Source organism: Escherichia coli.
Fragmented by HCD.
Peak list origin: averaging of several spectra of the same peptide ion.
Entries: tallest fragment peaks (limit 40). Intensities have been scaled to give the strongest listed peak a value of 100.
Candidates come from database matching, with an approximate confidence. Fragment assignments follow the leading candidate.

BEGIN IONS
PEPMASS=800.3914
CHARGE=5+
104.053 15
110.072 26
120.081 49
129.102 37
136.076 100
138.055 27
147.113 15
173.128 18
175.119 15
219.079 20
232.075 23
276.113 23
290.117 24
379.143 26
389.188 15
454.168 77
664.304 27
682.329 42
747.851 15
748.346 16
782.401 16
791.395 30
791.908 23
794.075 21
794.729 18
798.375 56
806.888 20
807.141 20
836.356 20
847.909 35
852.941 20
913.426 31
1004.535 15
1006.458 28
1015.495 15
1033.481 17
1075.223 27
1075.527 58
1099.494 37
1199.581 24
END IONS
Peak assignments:
mz,ion
175.119,y1
1015.495,y9
682.329,y12²⁺
747.851,y13²⁺
798.375,y14²⁺
847.909,y15²⁺
913.426,y16²⁺
1006.458,y18²⁺
1099.494,y20²⁺
219.079,b2
290.117,b3
389.188,b4
104.053,M immonium
110.072,H immonium
136.076,Y immonium
748.346,y13²⁺+i
Sequences that fit: {"AM(ox)AVIDPVKLVIENYQGEGEMVTMPNHPNKPEMGSR": 0.90}
Mods: oxidation on M2 | Monoisotopic mass: 3996.9206 Da | Explained intensity: 43% | Bond coverage: 12 of 35 | Source protein: Glutamine--tRNA ligase (glnS, P00962) | Location: 343-378